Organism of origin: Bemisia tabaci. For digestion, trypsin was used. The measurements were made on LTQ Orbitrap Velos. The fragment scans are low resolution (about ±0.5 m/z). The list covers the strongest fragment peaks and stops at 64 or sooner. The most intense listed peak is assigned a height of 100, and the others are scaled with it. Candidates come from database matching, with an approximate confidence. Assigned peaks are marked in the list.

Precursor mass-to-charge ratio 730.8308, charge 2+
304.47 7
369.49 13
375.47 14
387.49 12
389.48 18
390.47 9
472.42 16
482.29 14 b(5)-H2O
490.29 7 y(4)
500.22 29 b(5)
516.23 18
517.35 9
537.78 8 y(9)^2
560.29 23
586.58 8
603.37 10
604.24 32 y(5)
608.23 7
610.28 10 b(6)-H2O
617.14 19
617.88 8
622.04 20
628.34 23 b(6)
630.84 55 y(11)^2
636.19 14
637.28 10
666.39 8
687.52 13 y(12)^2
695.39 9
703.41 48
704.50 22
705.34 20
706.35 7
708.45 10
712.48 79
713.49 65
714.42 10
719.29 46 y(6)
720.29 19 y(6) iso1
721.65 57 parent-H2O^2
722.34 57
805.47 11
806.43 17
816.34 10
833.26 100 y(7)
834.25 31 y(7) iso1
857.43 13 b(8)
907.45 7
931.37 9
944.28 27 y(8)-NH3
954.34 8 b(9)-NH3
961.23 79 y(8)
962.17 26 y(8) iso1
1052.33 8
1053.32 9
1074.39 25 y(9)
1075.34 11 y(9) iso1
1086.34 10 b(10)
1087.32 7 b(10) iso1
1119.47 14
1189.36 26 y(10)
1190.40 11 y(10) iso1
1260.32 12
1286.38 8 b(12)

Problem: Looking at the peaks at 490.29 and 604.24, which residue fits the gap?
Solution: The match is asparagine (N): gap 113.95, residue mass 114.04.

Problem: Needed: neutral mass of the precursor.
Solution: Computed: 1459.647 Da. Method: (m/z − 1.00728) × 2.

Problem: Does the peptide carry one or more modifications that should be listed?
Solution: No, nothing to report.

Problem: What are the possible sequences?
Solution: SLADLQNDNDAER - near certain

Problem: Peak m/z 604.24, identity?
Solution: The peak at m/z 604.24 is assigned to y(5), which represents the last 5 residues (NDAER), charge 1+.